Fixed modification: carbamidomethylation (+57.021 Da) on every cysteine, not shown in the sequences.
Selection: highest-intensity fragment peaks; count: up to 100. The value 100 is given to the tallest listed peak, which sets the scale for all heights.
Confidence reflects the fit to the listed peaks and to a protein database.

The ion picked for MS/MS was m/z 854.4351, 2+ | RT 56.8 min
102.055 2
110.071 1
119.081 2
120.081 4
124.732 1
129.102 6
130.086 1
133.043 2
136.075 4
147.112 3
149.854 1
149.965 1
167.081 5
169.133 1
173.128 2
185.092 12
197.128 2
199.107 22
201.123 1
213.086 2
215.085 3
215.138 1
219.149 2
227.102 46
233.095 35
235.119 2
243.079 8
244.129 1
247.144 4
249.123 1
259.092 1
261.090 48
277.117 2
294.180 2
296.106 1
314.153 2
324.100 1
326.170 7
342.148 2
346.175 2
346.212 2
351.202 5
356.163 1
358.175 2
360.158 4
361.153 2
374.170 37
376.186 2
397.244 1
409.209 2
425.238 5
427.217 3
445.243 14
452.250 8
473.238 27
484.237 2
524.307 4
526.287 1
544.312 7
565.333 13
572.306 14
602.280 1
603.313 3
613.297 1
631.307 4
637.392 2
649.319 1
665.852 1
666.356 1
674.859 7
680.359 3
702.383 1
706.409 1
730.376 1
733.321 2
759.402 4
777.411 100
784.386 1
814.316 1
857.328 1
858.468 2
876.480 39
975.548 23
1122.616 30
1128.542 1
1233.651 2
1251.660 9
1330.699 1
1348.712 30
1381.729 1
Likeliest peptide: EMVPEFVVPDLTGFK - 99%
Mods: none
Formula: C80H122N16O23S
Bond coverage: 13 of 14
Protein match: Large ribosomal subunit protein mL41 (MRPL41, Q8IXM3)
Location: 55-69
Species: Homo sapiens
Residues whose order the peaks leave open: E1-M2
Matched peaks:
102.055,a1
120.081,imm(F)
129.102,y1-H2O
130.086,y1-NH3
147.112,y1
169.133,int(VP-CO)
185.092,int(PD-CO)
197.128,int(VP)
199.107,int(PE-CO)
213.086,int(PD)
215.138,int(LT)
219.149,int(FV-CO)
227.102,int(PE)
233.095,a2
243.079,b2-H2O
247.144,int(FV)
249.123,int(EF-CO)
261.090,b2
277.117,int(EF)
294.180,y2
326.170,int(VPE)
342.148,b3-H2O
346.212,int(FVV)
351.202,y3
358.175,int(EFV-H2O)
360.158,b3
374.170,int(PEF)
376.186,int(EFV)
425.238,int(VPDL)
427.217,int(PDLT)
452.250,y4
473.238,int(VPEF)
484.237,int(PDLTG)
565.333,y5
572.306,int(PEFVV)
631.307,int(PDLTGF)
665.852,y12-H2O(2+)
666.356,y12-H2O(2+) iso1
674.859,y12(2+)
680.359,y6
733.321,b6
759.402,y7-H2O
777.411,y7
858.468,y8-H2O
876.480,y8
975.548,y9
1122.616,y10
1233.651,y11-H2O
1251.660,y11
1330.699,y12-H2O
1348.712,y12

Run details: Origin (species): Homo sapiens. Cleaved with trypsin. The peptide ions were fragmented by HCD; the mass spectrometer was Q Exactive.